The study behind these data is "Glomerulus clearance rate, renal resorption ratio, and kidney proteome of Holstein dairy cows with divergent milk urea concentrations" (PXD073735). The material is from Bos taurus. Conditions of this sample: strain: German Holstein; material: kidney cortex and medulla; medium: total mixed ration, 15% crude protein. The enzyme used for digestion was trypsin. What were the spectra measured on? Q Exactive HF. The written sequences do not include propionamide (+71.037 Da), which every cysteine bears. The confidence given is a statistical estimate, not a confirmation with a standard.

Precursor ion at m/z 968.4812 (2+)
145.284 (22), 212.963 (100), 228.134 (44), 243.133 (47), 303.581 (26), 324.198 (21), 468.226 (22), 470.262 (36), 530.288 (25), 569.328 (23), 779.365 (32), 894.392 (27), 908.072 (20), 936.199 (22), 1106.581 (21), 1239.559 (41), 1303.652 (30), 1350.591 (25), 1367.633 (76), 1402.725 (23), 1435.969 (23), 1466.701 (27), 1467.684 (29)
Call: ELVQVQTLMDNM(ox)TLER [very likely]
Modified residues: oxidation on M12
Explained intensity: 52%
Taxon: Bos taurus
Observed mass: 1934.948 Da
Matched peaks: 1367.633 y11, 243.133 b2, 228.134 VQ internal, 1239.559 y10, 470.262 b4, 779.365 y6, 894.392 y7, 1466.701 y12, 1350.591 y11-17, 569.328 b5, 324.198 b3-18